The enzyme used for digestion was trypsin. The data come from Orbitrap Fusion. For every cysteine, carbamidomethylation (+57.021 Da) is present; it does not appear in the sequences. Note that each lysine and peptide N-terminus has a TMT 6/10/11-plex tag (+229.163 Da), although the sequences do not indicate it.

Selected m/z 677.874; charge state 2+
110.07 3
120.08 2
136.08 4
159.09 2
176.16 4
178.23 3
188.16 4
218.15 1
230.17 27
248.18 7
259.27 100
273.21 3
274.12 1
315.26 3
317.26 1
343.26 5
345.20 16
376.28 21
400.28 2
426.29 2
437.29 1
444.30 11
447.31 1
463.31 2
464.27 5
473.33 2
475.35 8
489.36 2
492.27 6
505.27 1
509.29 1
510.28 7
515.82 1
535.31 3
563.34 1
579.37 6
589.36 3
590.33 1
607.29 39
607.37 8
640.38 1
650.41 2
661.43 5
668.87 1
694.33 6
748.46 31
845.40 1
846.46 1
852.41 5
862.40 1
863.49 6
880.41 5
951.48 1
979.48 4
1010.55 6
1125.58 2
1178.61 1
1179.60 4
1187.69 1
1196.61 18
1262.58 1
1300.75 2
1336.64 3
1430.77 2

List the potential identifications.
DFN(+0.98)SWVK (confidence 99%)

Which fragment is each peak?
  376.28 y1
  475.35 y2
  661.43 y3
  748.46 y4
  863.49 y5
  1010.55 y6
  345.20 b1
  492.27 b2
  607.29 b3
  694.33 b4
  880.41 b5
  979.48 b6
  846.46 y5-NH3
  862.40 b5-H2O
  464.27 a2
  852.41 a5
  951.48 a6
  668.87 precursor-H2O²⁺
  120.08 imm F
  159.09 imm W
  230.17 cleaved tag

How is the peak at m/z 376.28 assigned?
mz=376.28; ion=y1; description=the last residue (K), charge 1+